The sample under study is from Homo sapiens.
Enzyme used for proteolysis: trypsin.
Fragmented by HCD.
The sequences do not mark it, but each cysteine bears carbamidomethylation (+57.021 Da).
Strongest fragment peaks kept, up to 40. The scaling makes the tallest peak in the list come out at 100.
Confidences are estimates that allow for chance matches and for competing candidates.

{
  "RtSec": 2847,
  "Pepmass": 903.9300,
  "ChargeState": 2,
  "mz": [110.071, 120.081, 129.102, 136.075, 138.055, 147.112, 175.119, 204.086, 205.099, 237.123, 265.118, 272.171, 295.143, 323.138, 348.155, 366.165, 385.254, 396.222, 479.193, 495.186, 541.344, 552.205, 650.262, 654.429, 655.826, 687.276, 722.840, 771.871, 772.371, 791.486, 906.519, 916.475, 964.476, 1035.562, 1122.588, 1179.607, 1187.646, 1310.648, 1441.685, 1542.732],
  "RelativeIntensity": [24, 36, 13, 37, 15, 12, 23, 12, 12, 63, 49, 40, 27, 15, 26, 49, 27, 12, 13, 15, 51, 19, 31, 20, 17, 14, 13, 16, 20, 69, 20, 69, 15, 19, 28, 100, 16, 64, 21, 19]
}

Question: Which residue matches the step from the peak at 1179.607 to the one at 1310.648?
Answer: Subtraction gives 131.041, which matches the residue mass of methionine (M) (131.040).

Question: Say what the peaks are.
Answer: 175.119 = y1 +R, 272.171 = y2 +P, 385.254 = y3 +I, 541.344 = y5 +GV, 654.429 = y6 +L, 791.486 = y7 +H, 906.519 = y8 +D, 1035.562 = y9 +E, 1122.588 = y10 +S, 1179.607 = y11 +G, 1310.648 = y12 +M, 655.826 = y12^2+, 1441.685 = y13 +M, 1542.732 = y14 +T, 771.871 = y14^2+, 265.118 = b2 +TY, 366.165 = b3 +T, 348.155 = b3-H2O, 479.193 = b4-H2O, 237.123 = a2, 110.071 = immonium H, 136.075 = immonium Y, 772.371 = y14^2+ isotope

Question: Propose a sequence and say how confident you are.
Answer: TYTMMGSEDHLGVIPR
Est. probability: 99%
Alternatives: none found